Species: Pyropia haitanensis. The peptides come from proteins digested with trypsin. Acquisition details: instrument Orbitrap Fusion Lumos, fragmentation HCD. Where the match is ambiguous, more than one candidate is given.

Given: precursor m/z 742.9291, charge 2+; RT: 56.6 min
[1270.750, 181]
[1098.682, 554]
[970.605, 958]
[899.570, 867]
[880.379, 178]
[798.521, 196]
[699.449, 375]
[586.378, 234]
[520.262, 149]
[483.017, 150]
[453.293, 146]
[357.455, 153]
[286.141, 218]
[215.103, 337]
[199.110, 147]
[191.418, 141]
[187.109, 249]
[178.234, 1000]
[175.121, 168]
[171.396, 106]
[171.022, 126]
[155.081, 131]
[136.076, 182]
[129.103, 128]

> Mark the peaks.
y1 at 175.121, y6 at 699.449, y7 at 798.521, y8 at 899.570, y9 at 970.605, y12 at 1270.750, b2 at 215.103, b3 at 286.141, a2 at 187.109

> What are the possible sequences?
#1 DVATQATVLNALLR (0.99)

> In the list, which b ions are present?
b2 and b3.

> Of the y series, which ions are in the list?
y1, y6, y7, y8, y9 and y12.

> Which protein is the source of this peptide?
Uncharacterized protein (I4F81_011210, A0ACC3CEW9, Pyropia yezoensis), residues 215 to 228.